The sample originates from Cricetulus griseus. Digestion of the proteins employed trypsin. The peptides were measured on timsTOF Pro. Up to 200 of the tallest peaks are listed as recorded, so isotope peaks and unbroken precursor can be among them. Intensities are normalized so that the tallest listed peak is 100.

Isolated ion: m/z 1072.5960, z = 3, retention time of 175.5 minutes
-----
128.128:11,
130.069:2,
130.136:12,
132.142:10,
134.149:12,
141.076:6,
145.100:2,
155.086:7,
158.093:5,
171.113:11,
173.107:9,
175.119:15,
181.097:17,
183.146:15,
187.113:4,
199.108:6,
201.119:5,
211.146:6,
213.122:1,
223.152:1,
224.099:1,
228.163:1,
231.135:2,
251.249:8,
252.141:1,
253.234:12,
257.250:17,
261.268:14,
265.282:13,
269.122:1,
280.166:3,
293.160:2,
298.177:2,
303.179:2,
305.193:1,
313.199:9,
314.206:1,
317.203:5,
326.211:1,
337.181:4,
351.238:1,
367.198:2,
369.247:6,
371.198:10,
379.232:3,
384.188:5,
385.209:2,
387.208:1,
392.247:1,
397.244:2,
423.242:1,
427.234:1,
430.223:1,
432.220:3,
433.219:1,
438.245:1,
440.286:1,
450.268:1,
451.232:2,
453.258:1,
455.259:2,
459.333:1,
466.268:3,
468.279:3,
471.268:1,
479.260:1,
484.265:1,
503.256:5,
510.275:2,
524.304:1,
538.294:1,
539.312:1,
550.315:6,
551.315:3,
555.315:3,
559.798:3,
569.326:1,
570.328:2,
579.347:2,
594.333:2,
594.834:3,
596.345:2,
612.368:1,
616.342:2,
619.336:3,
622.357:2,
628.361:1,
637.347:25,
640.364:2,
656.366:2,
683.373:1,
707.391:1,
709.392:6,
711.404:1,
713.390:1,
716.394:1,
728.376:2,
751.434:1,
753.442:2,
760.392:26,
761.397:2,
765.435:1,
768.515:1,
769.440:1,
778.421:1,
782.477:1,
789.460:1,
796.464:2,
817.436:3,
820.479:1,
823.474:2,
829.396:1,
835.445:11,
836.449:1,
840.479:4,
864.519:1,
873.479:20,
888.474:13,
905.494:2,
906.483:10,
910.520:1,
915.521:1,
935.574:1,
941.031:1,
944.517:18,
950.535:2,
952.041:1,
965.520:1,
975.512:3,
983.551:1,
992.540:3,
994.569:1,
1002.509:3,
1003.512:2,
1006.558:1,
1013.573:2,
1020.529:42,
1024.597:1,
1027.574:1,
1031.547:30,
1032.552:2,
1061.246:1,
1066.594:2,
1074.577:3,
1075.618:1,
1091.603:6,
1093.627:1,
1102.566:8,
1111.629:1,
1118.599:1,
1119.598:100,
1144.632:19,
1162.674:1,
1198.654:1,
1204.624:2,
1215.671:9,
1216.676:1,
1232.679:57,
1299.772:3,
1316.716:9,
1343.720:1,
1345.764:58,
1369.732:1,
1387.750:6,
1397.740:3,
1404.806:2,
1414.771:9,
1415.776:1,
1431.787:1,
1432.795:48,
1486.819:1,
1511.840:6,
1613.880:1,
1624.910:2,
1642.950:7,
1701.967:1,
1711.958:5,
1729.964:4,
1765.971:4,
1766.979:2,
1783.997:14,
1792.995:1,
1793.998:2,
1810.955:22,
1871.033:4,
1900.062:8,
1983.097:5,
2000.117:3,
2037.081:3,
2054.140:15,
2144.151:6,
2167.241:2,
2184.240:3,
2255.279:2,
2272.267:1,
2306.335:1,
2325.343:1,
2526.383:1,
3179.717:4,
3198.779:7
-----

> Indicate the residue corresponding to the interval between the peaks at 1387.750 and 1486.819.
The residue mass of valine (V) is 99.068, which matches the gap of 99.069.

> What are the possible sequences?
{"[TMTpro]-SSASPTANVLLSPLSVATALSALSLGAEQR": 0.98}

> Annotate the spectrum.
reporter at 128.128, reporter at 130.136, reporter at 132.142, reporter at 134.149, y1-NH3 at 158.093, int. VA at 171.113, y1 at 175.119, int. PT-H2O at 181.097, int. PT at 199.108, int. PL at 211.146, int. LSP-H2O at 280.166, int. LSP at 298.177, y2 at 303.179, int. LLS at 314.206, y6^2 at 337.181, int. PTAN at 384.188, int. SPLS at 385.209, b1 at 392.247, int. PLSV at 397.244, y3 at 432.220, y3 M+1 at 433.219, int. NVLL at 440.286, int. PLSVA at 468.279, y4 at 503.256, b3 at 550.315, b3 M+1 at 551.315, int. PLSVAT at 569.326, b4-H2O at 619.336, b4 at 637.347, b5-H2O at 716.394, y7 at 760.392, y7 M+1 at 761.397, y16-H2O^2 at 778.421, b6-H2O at 817.436, b6 at 835.445, b6 M+1 at 836.449, y8 at 873.479, b7-H2O at 888.474, b7 at 906.483, y9 at 944.517, y20-H2O^2 at 983.551, b8-H2O at 1002.509, b8-H2O M+1 at 1003.512, b8 at 1020.529, y10 at 1031.547, y10 M+1 at 1032.552, p-H2O^3 at 1066.594, a9 at 1091.603, b9-NH3 at 1102.566, b9 at 1119.598, y11 at 1144.632, y12-NH3 at 1198.654, y12 at 1215.671, y12 M+1 at 1216.676, b10 at 1232.679, y13 at 1316.716, b11 at 1345.764, y14-H2O at 1369.732, y14 at 1387.750, a12 at 1404.806, b12-H2O at 1414.771, b12-H2O M+1 at 1415.776, b12 at 1432.795, y15 at 1486.819, b13-H2O at 1511.840, b14-H2O at 1624.910, a15 at 1701.967, b15-H2O at 1711.958, b15 at 1729.964, y18-H2O at 1765.971, y18-H2O M+1 at 1766.979, y18 at 1783.997, y19 at 1871.033, b17 at 1900.062, b18-H2O at 1983.097, b19-H2O at 2054.140, b20-H2O at 2167.241, b21 at 2272.267, b24-NH3 at 2526.383

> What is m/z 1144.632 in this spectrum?
The peak at m/z 1144.632 is y11: the last 11 residues (LSALSLGAEQR), charge 1+.

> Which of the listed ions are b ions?
b1, b3, b4, b6, b7, b8, b9, b10, b11, b12, b15, b17 and b21.

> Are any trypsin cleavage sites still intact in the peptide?
Count: 0.

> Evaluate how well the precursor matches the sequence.
-2.2 ppm, based on a calculated m/z of 1072.5984.